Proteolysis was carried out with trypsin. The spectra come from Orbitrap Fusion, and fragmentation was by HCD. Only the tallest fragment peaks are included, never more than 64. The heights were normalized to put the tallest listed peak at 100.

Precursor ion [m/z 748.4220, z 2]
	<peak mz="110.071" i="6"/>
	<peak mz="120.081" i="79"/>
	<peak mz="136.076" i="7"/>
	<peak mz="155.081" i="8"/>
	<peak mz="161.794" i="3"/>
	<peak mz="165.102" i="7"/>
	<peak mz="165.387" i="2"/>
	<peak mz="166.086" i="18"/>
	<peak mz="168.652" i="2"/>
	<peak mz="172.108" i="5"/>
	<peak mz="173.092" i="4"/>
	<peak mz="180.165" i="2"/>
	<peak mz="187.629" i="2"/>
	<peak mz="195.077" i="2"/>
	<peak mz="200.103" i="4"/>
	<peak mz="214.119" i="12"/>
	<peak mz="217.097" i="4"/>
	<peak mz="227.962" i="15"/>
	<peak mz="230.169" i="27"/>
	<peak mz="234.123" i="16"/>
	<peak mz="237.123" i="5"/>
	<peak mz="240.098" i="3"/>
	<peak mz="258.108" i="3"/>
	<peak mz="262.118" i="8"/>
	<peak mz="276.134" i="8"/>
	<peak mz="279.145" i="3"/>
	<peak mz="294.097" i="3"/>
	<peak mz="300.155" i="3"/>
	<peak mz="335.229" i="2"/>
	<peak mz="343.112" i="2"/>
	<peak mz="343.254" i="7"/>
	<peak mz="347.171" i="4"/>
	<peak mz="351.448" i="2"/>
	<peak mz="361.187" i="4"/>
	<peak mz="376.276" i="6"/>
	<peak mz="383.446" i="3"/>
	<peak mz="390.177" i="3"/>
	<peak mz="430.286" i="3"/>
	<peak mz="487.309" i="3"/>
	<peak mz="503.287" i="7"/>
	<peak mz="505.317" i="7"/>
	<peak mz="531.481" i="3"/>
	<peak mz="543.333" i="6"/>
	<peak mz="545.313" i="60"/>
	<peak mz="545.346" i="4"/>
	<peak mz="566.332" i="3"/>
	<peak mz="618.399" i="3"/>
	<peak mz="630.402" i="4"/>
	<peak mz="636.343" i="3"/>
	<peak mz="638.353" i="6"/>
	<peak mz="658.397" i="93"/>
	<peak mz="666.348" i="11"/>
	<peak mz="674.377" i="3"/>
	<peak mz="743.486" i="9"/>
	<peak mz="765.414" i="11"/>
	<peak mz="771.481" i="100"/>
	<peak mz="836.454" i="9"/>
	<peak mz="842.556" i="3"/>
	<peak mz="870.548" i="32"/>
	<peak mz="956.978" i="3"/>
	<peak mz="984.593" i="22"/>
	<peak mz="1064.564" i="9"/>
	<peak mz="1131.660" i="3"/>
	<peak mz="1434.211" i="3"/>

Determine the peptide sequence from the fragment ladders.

The precursor at m/z 748.4220, charge 2+, has a neutral mass of 1494.829 Da.

b series (read from the N-terminus; start 1.007, a proton):
b1 343.254: +342.247 = L/I with the terminal +229.16
b2 430.286: +87.032 = S
b3 545.313: +115.027 = D
b4 658.397: +113.084 = L/I
b5 771.481: +113.084 = L/I
b6 870.548: +99.067 = V
b7 984.593: +114.045 = N
b8 1131.660: +147.067 = F
Final b -> MH+ less water: 346.17 = an open gap

Reading, N- to C-terminus: [TMT6plex]-LSDLLVNF(346.17 Da) (unresolved stretches are given as masses). L is written for L/I.

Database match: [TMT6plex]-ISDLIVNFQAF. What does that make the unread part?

QAF weighs 346.164, for the gap of 346.17.
Whole peptide: calculated 1494.829 Da, measured 1494.829.

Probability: 99%
What each peak is:
120.08,immonium F
166.09,y1
172.11,internal QA-CO
200.10,internal QA
214.12,internal VN
230.17,cleaved tag
234.12,internal NF-CO
237.12,y2
262.12,internal NF
276.13,internal FQ
343.25,b1
347.17,y3-H2O
361.19,internal VNF
390.18,internal NFQ
430.29,b2
545.31,b3
630.40,a4
658.40,b4
743.49,a5
771.48,b5
842.56,a6
870.55,b6
984.59,b7
1131.66,b8